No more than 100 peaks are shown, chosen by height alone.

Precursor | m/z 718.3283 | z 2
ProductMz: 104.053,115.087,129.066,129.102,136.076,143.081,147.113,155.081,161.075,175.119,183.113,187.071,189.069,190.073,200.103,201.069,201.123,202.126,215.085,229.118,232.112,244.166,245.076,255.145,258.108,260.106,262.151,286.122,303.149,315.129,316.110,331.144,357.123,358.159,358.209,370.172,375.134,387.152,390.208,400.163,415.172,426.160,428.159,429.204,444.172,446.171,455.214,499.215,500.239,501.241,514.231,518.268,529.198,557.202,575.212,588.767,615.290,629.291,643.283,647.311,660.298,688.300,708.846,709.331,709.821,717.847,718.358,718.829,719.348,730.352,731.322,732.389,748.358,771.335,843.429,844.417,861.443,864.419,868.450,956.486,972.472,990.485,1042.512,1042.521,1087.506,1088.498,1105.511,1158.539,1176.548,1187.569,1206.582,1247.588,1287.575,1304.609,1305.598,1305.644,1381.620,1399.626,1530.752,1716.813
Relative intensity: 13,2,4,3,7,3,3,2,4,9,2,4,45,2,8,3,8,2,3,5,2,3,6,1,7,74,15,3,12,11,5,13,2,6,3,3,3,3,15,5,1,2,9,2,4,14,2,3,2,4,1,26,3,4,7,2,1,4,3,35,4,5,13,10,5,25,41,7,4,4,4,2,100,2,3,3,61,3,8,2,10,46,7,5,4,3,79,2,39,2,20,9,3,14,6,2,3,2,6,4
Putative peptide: MGAADELTEQQSR (confidence 99%)
PTMs: none | Elemental formula: C56H94N18O24S | Monoisotopic mass: 1434.6409 Da | Error: +0.8 ppm | Share of listed intensity explained: 73% | Bond coverage: 12 of 12 | Precursor neutral mass: 1434.642 Da
Fragment annotation: y1 = 175.119, y2 = 262.151, y3 = 390.208, y4 = 518.268, y5 = 647.311, y6 = 748.358, y7 = 861.443, y8 = 990.485, y9 = 1105.511, y10 = 1176.548, y11 = 1247.588, y12 = 1304.609, b2 = 189.069, b3 = 260.106, b4 = 331.144, b5 = 446.171, b6 = 575.212, b7 = 688.300, y4-NH3 = 501.241, y6-H2O = 730.352, y7-H2O = 843.429, y7-NH3 = 844.417, y8-H2O = 972.472, y9-H2O = 1087.506, y10-H2O = 1158.539, y11-H2O++ = 615.290, y12-NH3 = 1287.575, b5-H2O = 428.159, b6-H2O = 557.202, b8-H2O = 771.335, a2 = 161.075, a3 = 232.112, a4 = 303.149, a7 = 660.298, prec-NH3++ = 709.821, int(AA-CO) = 115.087, int(GA) = 129.066, int(AA) = 143.081, int(AD) = 187.071, int(GAA) = 200.103, int(DE) = 245.076, int(EQ) = 258.108, int(GAAD) = 315.129, int(DEL) = 358.159, int(AADE) = 387.152, imm(M) = 104.053, b2 13C = 190.073

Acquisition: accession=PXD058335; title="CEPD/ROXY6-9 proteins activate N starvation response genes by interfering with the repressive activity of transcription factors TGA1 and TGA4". Sample: Arabidopsis thaliana. Sample conditions: strain: Col-0; material: root; treatment: biotin 150 µM, 1 h; extract: streptavidin pull-down of biotinylated proteins. The protease here was trypsin. Instrument for these spectra: Q Exactive HF. Charge deconvolution was applied to those fragments whose charge was readable.